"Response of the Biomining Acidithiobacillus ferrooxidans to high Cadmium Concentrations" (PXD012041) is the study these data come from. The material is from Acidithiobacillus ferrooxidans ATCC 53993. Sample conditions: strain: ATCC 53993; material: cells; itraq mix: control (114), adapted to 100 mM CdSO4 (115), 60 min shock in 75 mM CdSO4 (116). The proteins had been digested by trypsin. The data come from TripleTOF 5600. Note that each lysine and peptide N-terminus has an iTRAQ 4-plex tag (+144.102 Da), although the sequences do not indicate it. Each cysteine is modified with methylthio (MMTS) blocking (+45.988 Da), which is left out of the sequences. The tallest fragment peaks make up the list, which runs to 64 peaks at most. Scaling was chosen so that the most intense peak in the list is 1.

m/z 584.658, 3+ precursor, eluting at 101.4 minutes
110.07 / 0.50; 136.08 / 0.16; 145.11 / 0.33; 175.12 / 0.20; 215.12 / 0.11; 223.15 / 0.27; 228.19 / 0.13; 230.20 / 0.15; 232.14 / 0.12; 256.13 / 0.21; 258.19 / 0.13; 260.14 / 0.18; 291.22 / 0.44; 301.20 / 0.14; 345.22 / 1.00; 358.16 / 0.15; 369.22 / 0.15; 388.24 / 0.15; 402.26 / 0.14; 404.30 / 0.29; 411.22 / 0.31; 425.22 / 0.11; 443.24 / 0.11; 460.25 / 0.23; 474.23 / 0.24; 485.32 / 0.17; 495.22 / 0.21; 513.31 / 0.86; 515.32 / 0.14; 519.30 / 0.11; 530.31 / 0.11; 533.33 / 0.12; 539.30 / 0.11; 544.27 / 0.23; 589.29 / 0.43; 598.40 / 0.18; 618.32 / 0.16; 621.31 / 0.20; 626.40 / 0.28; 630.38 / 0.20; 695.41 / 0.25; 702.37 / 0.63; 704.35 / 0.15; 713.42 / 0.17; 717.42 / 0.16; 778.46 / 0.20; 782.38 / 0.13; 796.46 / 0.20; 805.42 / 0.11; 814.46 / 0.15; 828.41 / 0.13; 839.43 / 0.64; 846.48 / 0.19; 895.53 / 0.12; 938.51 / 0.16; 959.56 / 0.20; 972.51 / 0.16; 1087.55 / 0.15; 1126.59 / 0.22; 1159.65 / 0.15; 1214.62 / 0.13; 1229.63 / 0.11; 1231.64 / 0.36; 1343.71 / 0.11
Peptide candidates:
* ISPALSTVHIEDIGR (almost certain)
Mods: only the fixed ones
Monoisotopic mass: 1750.9699 Da
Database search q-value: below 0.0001
Protein: Dihydroxy-acid dehydratase (ilvD, A0A2W1KKA0)
Taxon: Acidithiobacillus ferrooxidans
Order not fixed by the main ion series: P3-A4, D12-I13
Interpreted peaks: 110.07 imm. H, 145.11 cleaved tag, 175.12 y1, 230.20 a1, 232.14 y2, 256.13 int SPA, 258.19 b1, 345.22 b2, 358.16 int IED, 411.22 y7-H2O^2, 460.25 y4, 485.32 a4, 495.22 int HIED, 513.31 b4, 589.29 y5, 598.40 a5, 626.40 b5, 695.41 b6-H2O, 702.37 y6, 713.42 b6, 796.46 b7-H2O, 814.46 b7, 839.43 y7, 895.53 b8-H2O, 938.51 y8, 1126.59 y10